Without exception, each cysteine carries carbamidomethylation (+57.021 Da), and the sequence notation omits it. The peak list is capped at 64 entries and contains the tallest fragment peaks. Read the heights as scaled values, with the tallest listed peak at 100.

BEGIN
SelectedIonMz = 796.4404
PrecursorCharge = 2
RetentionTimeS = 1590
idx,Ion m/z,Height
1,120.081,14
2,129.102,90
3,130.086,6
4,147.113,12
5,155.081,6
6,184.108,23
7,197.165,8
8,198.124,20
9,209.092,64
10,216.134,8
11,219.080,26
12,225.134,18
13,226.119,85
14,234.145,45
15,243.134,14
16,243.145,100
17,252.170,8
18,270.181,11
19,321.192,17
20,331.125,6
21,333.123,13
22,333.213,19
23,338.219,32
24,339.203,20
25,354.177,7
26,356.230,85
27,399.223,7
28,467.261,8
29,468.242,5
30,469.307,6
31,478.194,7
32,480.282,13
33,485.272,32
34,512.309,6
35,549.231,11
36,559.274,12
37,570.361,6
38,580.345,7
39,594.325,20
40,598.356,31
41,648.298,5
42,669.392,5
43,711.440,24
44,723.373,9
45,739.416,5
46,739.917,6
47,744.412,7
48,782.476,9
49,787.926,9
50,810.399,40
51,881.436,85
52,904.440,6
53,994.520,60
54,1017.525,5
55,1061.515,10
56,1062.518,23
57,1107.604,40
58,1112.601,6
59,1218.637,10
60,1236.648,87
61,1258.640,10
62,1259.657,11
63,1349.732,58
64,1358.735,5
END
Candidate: NKIELIASENFVSK (secure)
Mods: none | Formula: C71H118N18O23 | Theoretical neutral mass: 1590.8617 Da | Explained intensity: 78% | From protein: Serine hydroxymethyltransferase (glyA, A3DEB1) | Protein positions: 27-40
Peak annotations:
| m/z | ion |
|---|---|
| 147.113 | y1 |
| 234.145 | y2 |
| 333.213 | y3 |
| 480.282 | y4 |
| 594.325 | y5 |
| 723.373 | y6 |
| 810.399 | y7 |
| 881.436 | y8 |
| 994.520 | y9 |
| 1107.604 | y10 |
| 1236.648 | y11 |
| 1349.732 | y12 |
| 739.416 | y13²⁺ |
| 243.145 | b2 |
| 356.230 | b3 |
| 485.272 | b4 |
| 598.356 | b5 |
| 711.440 | b6 |
| 782.476 | b7 |
| 1112.601 | b10 |
| 1259.657 | b11 |
| 1358.735 | b12 |
| 129.102 | y1-H2O |
| 130.086 | y1-NH3 |
| 216.134 | y2-H2O |
| 1218.637 | y11-H2O |
| 225.134 | b2-H2O |
| 226.119 | b2-NH3 |
| 338.219 | b3-H2O |
| 339.203 | b3-NH3 |
| 467.261 | b4-H2O |
| 468.242 | b4-NH3 |
| 580.345 | b5-H2O |
| 570.361 | a5 |
| 787.926 | precursor-NH3²⁺ |
| 243.134 | int(IE) |
| 331.125 | int(SEN) |
| 478.194 | int(SENF) |
| 120.081 | Imm-F |
| 739.917 | y13²⁺ M+1 |

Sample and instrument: Sample conditions: organism: SEM1b microbial consortium (Ruminiclostridium thermocellum, Coprothermobacter proteolyticus, Methanothermobacter thermautotrophicus and others); material: cells from culture; medium: spruce cellulose medium; time: 38 h. Proteins were proteolysed with trypsin. Acquisition: HCD on Q Exactive.